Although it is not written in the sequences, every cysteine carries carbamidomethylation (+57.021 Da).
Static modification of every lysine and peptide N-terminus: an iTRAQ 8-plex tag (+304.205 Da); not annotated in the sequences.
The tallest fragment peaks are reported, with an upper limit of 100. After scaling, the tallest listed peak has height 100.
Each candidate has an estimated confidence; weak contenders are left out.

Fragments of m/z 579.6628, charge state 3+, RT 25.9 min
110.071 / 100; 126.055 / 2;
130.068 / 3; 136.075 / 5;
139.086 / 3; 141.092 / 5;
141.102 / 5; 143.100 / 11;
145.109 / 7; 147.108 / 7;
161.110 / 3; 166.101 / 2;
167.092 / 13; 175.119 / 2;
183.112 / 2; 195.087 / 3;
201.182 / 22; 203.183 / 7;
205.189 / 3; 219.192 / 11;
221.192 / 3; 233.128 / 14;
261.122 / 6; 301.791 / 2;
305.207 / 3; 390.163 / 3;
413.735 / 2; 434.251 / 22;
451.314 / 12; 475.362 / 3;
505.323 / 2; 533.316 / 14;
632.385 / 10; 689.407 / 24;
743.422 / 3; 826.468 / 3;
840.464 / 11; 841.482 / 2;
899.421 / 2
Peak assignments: 110.071 is H immonium, 689.407 is b4, 434.251 is b1, 533.316 is b2, 167.092 is internal GH-CO, 451.314 is y1, 840.464 is y4, 632.385 is b3, 261.122 is internal PY, 136.075 is Y immonium, 743.422 is y3, 305.207 is cleaved tag, 195.087 is internal GH, 826.468 is b5, 390.163 is internal PYE, 413.735 is b5 2+, 505.323 is a2
Leading candidate: EVVGHAPYEK (0.99)
Formula: C65[13C]14H125N19[15N]2O22 | Monoisotopic mass: 1735.9718 Da | Error: -3.0 ppm | Backbone bonds with an ion: 8 of 9 | Protein: Large ribosomal subunit protein eL36 (RpL36, P49630) | Protein positions: 56-65 | Taxon: Drosophila melanogaster | Observed mass: 1735.967 Da

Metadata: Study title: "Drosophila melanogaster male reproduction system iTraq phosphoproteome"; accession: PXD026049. The origin of the sample is Drosophila melanogaster. The study asks how Wolbachia (wMel) infection changes the phosphoproteome of the male reproductive system of Drosophila melanogaster, in relation to spermatogenesis. Male reproductive systems from Wolbachia-infected flies and uninfected (Wolbachia-free) flies were compared in three biological replicates each using iTRAQ labelling and phosphopeptide enrichment. The enzyme used for digestion was trypsin. Data were collected with HCD fragmentation on Q Exactive HF.